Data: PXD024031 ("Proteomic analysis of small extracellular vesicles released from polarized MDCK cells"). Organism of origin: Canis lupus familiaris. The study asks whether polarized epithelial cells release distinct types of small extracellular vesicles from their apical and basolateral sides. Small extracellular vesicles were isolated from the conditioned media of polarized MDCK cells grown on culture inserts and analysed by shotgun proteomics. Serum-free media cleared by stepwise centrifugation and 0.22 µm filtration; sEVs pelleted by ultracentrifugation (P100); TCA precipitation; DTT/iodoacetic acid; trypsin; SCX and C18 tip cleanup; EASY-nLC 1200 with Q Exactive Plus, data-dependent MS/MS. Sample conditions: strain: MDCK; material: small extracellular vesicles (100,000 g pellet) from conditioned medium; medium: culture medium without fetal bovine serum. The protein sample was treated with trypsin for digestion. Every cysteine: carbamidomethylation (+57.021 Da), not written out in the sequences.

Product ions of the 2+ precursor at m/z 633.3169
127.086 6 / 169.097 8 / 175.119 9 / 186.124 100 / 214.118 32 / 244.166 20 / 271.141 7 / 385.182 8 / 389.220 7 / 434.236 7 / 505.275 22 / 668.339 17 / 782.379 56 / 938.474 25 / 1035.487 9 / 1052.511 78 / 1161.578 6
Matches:
  NVNGVNYASATR (99%)
Calculated monoisotopic mass: 1264.6160 Da; Error: +2.6 ppm; Share of listed intensity explained: 89%; Cleavages seen: 8 of 11; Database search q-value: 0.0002; Precursor neutral mass: 1264.619 Da
Fragment annotation:
y1 175.119
y4 434.236
y5 505.275
y6 668.339
y7 782.379
y9 938.474
y10 1052.511
b2 214.118
b4 385.182
y10-NH3 1035.487
a2 186.124
internal-VNG 271.141